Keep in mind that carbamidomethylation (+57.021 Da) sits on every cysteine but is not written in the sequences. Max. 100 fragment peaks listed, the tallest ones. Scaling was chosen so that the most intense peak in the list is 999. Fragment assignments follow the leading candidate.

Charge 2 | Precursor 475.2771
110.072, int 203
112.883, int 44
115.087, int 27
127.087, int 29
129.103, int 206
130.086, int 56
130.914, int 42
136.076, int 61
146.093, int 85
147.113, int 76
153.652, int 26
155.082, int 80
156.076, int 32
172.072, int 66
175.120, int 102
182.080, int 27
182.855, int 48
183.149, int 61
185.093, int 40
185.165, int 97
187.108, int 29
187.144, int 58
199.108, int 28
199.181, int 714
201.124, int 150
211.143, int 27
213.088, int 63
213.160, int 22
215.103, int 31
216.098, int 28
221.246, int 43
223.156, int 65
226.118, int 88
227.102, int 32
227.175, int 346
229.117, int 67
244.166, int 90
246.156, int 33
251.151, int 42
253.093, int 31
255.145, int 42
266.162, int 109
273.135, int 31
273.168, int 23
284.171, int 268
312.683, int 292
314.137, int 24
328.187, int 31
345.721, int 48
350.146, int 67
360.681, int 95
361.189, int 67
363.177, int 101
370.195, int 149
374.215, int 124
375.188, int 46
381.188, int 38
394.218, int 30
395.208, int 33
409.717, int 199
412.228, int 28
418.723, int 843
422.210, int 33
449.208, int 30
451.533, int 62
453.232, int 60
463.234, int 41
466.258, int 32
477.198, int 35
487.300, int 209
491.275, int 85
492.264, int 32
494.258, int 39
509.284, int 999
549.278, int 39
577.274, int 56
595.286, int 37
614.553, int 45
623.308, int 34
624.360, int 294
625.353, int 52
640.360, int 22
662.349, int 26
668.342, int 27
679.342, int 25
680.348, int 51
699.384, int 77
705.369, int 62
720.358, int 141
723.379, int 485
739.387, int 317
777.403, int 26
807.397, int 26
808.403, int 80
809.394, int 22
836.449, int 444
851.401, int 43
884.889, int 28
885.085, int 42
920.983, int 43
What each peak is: 147.113 is y1; 284.171 is y2; 412.228 is y3; 509.284 is y4; 255.145 is y4²⁺; 723.379 is y6; 227.175 is b2; 129.103 is y1-H2O; 130.086 is y1-NH3; 266.162 is y2-H2O; 394.218 is y3-H2O; 395.208 is y3-NH3; 491.275 is y4-H2O; 705.369 is y6-H2O; 199.181 is a2; 328.187 is int LVD; 363.177 is int PQH; 110.072 is imm H
Assignment: ILVDPQHK 0.99
Modified residues: none
Molecular formula: C43H72N12O12
Calculated monoisotopic mass: 948.5393 Da
Error: +0.4 ppm
Intensity explained: 38%
Bond coverage: 5 of 7
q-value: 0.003
Observed mass: 948.540 Da
Peptide ends: one end was not made by the enzyme

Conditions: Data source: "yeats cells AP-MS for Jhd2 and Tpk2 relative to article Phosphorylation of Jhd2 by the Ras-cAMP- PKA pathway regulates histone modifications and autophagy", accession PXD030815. Species sampled: Saccharomyces cerevisiae. The study asks how glucose availability, via the Ras-cAMP-PKA pathway, regulates histone H3K4 trimethylation through phosphorylation of the demethylase Jhd2 by the PKA subunit Tpk2. Affinity purification-mass spectrometry of tagged Jhd2 and Tpk2 from yeast was used to find interacting proteins and to map Jhd2 phosphorylation sites (S321, S340). Protease for the digest: trypsin. Run on Q Exactive HF, fragmented with HCD.